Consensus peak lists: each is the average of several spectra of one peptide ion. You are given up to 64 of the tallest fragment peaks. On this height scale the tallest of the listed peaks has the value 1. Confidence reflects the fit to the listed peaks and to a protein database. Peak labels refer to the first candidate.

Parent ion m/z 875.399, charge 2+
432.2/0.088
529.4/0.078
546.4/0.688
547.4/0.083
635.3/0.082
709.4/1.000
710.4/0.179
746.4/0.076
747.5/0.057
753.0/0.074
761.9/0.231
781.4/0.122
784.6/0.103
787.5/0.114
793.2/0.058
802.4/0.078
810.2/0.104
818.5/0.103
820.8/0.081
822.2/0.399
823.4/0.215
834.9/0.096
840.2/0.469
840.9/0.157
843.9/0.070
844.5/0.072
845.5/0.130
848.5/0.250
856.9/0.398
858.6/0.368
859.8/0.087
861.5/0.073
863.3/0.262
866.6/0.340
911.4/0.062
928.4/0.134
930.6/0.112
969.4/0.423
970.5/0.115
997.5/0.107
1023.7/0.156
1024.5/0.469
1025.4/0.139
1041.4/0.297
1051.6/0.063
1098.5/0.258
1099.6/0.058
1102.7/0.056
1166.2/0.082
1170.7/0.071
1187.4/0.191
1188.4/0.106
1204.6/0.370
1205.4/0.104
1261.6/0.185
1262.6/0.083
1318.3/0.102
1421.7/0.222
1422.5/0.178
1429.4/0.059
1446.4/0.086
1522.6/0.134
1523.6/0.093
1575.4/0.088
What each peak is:
* 432.2 = y3
* 546.4 = y4
* 709.4 = y5
* 822.2 = y6
* 969.4 = y7
* 1098.5 = y8
* 1261.6 = y9
* 1421.7 = y10
* 1522.6 = y11
* 761.9 = y11++
* 818.5 = y12++
* 781.4 = b6
* 928.4 = b7
* 1041.4 = b8
* 1204.6 = b9
* 529.4 = y4-NH3
* 753.0 = y11-H2O++
* 635.3 = b5-NH3
* 911.4 = b7-NH3
* 1024.5 = b8-NH3
* 1187.4 = b9-NH3
* 866.6 = parent-H2O++
* 547.4 = y4 iso1
* 710.4 = y5 iso1
* 970.5 = y7 iso1
* 1025.4 = b8-NH3 iso1
* 1099.6 = y8 iso1
* 1188.4 = b9-NH3 iso1
* 1205.4 = b9 iso1
* 1262.6 = y9 iso1
* 1422.5 = y10 iso1
* 1523.6 = y11 iso1
Putative peptide: NLTC(cam)YEFLYNQER (near certain)
PTMs: carbamidomethylation on C4; Elemental formula: C77H112N20O25S; Monoisotopic mass: 1748.7828 Da; Intensity explained: 62%; Cleavages seen: 10 of 12; Taxon: Schizosaccharomyces pombe; Residues whose order the peaks leave open: Q11-R13

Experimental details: The sample material stems from Schizosaccharomyces pombe. Acquired with CID fragmentation. Fragment tolerance: 0.5 m/z.